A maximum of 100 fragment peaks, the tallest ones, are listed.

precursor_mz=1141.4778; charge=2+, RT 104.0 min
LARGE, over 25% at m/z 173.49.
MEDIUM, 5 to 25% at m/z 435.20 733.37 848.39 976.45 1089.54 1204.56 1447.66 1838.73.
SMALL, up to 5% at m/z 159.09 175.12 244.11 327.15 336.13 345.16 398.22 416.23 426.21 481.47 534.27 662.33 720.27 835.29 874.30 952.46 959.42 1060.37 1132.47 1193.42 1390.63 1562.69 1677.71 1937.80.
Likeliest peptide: WGTVC(+58.01)DDGWDIQDAQVVC(+58.01)R, 99%
Theoretical neutral mass: 2280.9416 Da
Bonds covered: 17 of 18
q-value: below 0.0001
Order not fixed by the main ion series: W1-G2
Fragment matches: 159.09 -> W immonium; 175.12 -> y(1); 244.11 -> b(2); 327.15 -> b(3)-H2O; 336.13 -> y(2); 345.16 -> b(3); 426.21 -> b(4)-H2O; 435.20 -> y(3); 534.27 -> y(4); 662.33 -> y(5); 720.27 -> b(6); 733.37 -> y(6); 835.29 -> b(7); 848.39 -> y(7); 874.30 -> b(8)-H2O; 959.42 -> y(8)-NH3; 976.45 -> y(8); 1089.54 -> y(9); 1132.47 -> precursor-H2O^2; 1193.42 -> b(10); 1204.56 -> y(10); 1390.63 -> y(11); 1447.66 -> y(12); 1562.69 -> y(13); 1677.71 -> y(14); 1838.73 -> y(15); 1937.80 -> y(16)

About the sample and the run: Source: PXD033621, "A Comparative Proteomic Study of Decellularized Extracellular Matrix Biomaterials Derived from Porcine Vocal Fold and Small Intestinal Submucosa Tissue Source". Sample origin: Sus scrofa. Digestion protease: trypsin. Mass spectrometer used: Orbitrap Fusion.